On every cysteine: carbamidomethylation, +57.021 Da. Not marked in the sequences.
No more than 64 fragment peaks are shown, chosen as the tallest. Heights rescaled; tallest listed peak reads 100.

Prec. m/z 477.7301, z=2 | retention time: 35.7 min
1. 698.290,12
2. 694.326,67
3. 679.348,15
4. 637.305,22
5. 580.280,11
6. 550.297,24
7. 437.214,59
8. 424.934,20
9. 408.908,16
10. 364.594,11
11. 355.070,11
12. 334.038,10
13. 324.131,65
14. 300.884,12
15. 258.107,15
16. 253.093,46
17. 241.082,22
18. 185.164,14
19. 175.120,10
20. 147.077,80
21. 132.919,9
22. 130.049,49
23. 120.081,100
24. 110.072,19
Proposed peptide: DHALLEEQ (confidence 99%)
PTMs: none
Elemental formula: C40H63N11O16
Theoretical neutral mass: 953.4454 Da
Precursor mass error: +0.2 ppm
Matched intensity: 52%
Bond coverage: 6 of 7
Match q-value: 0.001
Protein: Alpha-actinin-4 (ACTN4, O43707)
Protein positions: 634-641
Species: Homo sapiens
Precursor neutral mass: 953.446 Da
Labelled peaks: y1 at 147.08, b2 at 253.09, b3 at 324.13, b4 at 437.21, b5 at 550.30, b6 at 679.35, y1-NH3 at 130.05, y2-H2O at 258.11, Imm-H at 110.07

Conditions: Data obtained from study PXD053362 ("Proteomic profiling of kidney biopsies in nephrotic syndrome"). The sample originates from Homo sapiens. Sample conditions: material: laser-microdissected kidney biopsy tissue (FFPE); clinical group: idiopathic nephrotic syndrome. The protease used was trypsin. For these measurements the instrument was Orbitrap Exploris 480 and fragmentation was done by HCD.